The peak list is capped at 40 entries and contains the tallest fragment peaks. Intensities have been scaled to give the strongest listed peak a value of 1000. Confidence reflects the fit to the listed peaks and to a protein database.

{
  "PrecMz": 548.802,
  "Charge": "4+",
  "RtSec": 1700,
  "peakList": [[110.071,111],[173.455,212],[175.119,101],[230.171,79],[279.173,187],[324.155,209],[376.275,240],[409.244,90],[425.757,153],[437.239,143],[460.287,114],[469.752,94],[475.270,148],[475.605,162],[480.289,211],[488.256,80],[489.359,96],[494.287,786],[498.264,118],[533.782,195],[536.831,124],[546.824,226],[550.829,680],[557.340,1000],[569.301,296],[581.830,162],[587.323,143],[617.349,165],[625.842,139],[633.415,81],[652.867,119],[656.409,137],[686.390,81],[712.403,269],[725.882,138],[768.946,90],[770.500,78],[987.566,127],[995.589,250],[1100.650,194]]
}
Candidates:
* [TMT6plex]-EEVVTVETWQEGSLK[TMT6plex] (prob. 90%)
Calculated monoisotopic mass: 2191.1778 Da | Matched intensity: 10% | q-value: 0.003 | Protein match: Glutathione S-transferase P (GSTP1, P09211) | Organism: Homo sapiens
Ions assigned: 230.17 [cleaved tag]; 376.28 [y1]; 488.26 [b2]; 489.36 [y2]; 587.32 [b3]; 633.42 [y4]; 686.39 [b4]

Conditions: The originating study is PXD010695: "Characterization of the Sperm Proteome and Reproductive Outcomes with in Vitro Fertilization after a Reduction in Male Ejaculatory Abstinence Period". Sample organism: Homo sapiens. Recorded for this sample: material: sperm from semen; clinical group: normal. Digestion: trypsin. Instrument: Orbitrap Fusion; fragmentation: HCD.